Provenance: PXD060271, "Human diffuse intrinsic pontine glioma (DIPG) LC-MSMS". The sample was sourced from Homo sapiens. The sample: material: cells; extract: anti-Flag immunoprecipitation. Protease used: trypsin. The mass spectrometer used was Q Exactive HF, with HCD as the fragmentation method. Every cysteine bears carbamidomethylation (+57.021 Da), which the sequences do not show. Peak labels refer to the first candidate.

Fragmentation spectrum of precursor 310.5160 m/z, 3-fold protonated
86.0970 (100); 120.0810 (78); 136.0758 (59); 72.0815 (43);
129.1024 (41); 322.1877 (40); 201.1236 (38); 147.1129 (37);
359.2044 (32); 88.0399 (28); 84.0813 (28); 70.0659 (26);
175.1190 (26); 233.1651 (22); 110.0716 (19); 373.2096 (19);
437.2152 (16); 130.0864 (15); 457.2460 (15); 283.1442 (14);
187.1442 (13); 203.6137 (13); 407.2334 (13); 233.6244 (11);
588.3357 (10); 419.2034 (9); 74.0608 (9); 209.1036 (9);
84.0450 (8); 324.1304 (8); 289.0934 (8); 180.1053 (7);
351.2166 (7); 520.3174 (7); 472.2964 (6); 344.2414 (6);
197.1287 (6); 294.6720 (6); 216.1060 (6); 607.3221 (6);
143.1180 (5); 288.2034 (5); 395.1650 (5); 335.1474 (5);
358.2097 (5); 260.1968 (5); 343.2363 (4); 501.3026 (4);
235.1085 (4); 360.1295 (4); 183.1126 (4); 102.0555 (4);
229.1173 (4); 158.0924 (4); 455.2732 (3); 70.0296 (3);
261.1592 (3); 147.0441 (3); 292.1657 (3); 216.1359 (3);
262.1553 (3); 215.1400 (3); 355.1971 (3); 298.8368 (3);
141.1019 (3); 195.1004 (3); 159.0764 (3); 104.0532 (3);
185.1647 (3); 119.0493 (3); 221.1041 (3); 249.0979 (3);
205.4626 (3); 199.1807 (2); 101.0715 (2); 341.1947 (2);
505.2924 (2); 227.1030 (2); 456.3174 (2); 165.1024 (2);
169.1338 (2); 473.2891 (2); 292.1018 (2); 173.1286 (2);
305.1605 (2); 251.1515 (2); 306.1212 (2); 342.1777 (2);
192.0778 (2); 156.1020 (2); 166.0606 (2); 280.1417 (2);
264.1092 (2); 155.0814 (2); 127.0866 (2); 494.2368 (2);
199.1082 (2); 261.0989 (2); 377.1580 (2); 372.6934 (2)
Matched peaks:
y1 +K 147.1129
y1 2+ 74.0608
y3 +PE 373.2096
y4 +K 501.3026
y4 2+ 251.1515
y5 +S 588.3357
y5 2+ 294.6720
y6 2+ +L 351.2166
b2 +DL 229.1173
y1-H2O 129.1024
y1-NH3 130.0864
y3-H2O 355.1971
a1 88.0399
a2 201.1236
immonium P 70.0659
immonium E-H2O 84.0450
immonium K-NH3 84.0813
immonium L/I 86.0970
immonium E 102.0555
Putative IDs:
#1 DLLSKPEK - confident, 98%
PTMs: none
Chemical formula: C41H72N10O14
Calculated mass: 928.5229 Da
Precursor mass error: +3.5 ppm
Intensity explained: 38%
Bonds covered: 5 of 7
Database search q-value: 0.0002
Protein: RecQ-like DNA helicase BLM (BLM, P54132)
Position in protein: 340-347
Neutral mass: 928.526 Da